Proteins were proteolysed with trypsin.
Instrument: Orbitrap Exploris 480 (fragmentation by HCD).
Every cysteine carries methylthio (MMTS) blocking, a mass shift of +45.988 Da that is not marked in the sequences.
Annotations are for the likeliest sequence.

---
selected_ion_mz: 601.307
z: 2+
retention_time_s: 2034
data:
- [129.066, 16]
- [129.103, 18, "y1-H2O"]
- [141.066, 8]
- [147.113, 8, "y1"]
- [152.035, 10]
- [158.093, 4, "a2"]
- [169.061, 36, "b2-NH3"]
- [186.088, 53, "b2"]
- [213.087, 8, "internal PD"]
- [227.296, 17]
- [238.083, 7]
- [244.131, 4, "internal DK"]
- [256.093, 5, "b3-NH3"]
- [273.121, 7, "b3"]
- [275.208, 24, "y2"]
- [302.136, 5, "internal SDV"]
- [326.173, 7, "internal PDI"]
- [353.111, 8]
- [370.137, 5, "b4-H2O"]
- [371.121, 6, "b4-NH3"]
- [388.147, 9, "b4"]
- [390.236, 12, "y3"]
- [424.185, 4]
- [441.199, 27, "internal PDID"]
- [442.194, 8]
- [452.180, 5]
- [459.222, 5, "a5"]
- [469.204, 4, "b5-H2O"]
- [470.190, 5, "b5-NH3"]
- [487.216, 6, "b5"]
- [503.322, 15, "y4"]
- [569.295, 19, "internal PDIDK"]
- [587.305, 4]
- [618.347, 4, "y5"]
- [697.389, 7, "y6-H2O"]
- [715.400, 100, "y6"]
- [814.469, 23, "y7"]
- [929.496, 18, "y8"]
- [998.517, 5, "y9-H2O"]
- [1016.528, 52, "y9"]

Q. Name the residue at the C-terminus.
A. Residue: lysine (K).

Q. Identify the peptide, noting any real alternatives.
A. GQSDVPDIDKK
Confidence: confident

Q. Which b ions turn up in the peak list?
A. b2, b3, b4 and b5.

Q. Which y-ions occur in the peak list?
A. y1, y2, y3, y4, y5, y6, y7, y8 and y9.

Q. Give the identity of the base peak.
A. Assignment for m/z 715.400: y6, i.e. the last 6 residues (PDIDKK), charge 1+.